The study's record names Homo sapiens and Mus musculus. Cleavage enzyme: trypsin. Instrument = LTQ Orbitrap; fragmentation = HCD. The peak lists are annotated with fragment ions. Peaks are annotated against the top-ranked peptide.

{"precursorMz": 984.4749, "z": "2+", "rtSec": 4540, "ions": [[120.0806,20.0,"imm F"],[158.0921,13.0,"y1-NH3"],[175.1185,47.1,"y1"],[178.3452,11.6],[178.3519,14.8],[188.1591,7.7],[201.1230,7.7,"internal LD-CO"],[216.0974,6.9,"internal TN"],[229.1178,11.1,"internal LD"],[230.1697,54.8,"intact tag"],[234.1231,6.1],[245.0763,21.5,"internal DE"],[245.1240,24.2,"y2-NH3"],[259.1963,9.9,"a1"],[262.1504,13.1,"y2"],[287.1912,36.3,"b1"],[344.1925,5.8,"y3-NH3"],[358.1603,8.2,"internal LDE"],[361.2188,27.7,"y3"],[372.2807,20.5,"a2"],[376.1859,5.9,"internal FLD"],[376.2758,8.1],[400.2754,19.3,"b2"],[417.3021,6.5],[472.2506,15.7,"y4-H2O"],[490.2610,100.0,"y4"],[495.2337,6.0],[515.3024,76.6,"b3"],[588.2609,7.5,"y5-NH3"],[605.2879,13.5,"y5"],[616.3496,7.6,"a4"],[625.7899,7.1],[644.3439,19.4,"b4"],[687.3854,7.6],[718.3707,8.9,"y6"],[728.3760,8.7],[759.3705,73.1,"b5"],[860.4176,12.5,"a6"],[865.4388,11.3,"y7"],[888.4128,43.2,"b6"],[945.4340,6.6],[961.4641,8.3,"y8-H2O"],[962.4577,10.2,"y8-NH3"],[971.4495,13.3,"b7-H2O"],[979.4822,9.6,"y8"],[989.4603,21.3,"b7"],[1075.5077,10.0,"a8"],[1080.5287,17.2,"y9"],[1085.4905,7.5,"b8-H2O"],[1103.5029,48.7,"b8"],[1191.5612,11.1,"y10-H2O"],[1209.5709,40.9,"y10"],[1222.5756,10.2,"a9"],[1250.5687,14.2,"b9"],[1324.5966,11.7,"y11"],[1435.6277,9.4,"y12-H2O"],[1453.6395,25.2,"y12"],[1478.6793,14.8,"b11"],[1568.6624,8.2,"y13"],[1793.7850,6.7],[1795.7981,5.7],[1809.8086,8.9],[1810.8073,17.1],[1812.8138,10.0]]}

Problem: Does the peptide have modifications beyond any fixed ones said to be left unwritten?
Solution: Yes. Modification entry: a TMT 6/10/11-plex tag on the N-terminus.

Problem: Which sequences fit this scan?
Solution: (+229.16)-GLDEDETNFLDEVSR 99%

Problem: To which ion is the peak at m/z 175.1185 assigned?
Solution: The m/z 175.1185 peak is y1, meaning the last residue (R), charge 1+.

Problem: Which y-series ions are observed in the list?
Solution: y1, y2, y3, y4, y5, y6, y7, y8, y9, y10, y11, y12 and y13.

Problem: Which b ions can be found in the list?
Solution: b1, b2, b3, b4, b5, b6, b7, b8, b9 and b11.

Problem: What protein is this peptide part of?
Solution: PSME3-interacting protein (PSME3IP1, Q9GZU8, Homo sapiens), residues 81 to 95; number of other genes with the same peptide: 1.